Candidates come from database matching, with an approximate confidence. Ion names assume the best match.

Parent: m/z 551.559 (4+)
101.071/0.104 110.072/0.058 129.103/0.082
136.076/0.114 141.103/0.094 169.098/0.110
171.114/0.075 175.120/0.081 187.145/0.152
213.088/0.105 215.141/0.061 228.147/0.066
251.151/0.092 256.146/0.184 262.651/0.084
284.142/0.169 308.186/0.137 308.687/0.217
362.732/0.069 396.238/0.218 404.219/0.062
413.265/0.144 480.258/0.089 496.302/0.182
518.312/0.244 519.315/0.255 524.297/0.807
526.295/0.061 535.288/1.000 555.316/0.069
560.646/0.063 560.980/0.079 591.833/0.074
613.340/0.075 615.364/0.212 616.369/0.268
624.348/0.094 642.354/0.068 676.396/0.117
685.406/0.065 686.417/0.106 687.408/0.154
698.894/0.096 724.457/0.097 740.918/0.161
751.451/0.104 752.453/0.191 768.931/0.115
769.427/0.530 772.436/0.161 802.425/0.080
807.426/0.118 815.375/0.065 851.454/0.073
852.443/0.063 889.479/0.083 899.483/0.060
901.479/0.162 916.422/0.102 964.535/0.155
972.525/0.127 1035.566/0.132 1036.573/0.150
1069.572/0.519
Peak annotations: y6 = 685.406 | y7 +S = 772.436 | y8 +E = 901.479 | y9 +A = 972.525 | y10 +P = 1069.572 | y10^2 = 535.288 | y11^2 +I = 591.833 | y12^2 +T = 642.354 | y13^2 +L = 698.894 | y15^3 +PW = 560.646 | b2 +RA = 228.147 | b4 +PA = 396.238 | b5 +Q = 524.297 | b5^2 = 262.651 | b7 +PW = 807.426 | b7^2 = 404.219 | b18^2 = 964.535 | y1-H2O = 129.103 | a5 = 496.302 | immonium Q = 101.071 | y15^3 isotope = 560.980
ID: RAPAQPWLTIPAESGVRPEK, very strong
Calculated mass: 2202.1909 Da; Share of listed intensity explained: 43%; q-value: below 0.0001; Taxon: Acididesulfobacillus acetoxydans; Stretches of unproven order: R1-A2, P3-A4, P6-W7, G15-P18, E19-K20

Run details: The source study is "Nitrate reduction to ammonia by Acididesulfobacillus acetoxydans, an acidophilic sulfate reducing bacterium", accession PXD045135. The sample under study is from Acididesulfobacillus acetoxydans. Cells sonicated, proteins reduced, alkylated, captured by protein aggregation capture, trypsin digested, C8 cleanup; nanoLC EASY-nLC1000 C18 50 min gradient, Orbitrap Exploris 480 DDA, MaxQuant LFQ. The sample: strain: DSM 29876; material: cells; medium: anoxic basal medium with glycerol and yeast extract; time: mid-exponential phase; treatment: sulfate as electron acceptor (20 mM sulfate). The protease used was trypsin. Instrument = Orbitrap Exploris 480; fragmentation = HCD.